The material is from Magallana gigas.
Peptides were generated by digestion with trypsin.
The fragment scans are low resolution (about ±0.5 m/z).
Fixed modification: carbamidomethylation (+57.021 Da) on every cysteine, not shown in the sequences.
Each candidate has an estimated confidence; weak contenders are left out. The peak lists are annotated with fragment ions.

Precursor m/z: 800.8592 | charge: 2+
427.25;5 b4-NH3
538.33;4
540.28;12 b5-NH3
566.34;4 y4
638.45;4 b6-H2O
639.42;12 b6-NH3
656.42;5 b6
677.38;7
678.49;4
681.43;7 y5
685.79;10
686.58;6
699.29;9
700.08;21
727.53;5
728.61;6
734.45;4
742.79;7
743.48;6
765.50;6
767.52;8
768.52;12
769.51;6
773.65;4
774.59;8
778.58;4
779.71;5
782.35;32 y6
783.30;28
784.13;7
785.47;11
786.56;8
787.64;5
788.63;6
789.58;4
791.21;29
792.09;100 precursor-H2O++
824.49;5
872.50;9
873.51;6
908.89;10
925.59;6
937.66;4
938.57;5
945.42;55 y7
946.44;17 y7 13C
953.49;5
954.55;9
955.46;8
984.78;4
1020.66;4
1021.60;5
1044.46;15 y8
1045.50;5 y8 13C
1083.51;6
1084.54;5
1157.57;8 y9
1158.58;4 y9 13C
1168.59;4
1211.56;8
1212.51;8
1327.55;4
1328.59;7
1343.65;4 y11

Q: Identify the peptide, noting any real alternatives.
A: QEGELVYTDFEDR
Certainty: 99%

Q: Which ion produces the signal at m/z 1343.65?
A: m/z 1343.65: y11, the last 11 residues (GELVYTDFEDR), charge 1+.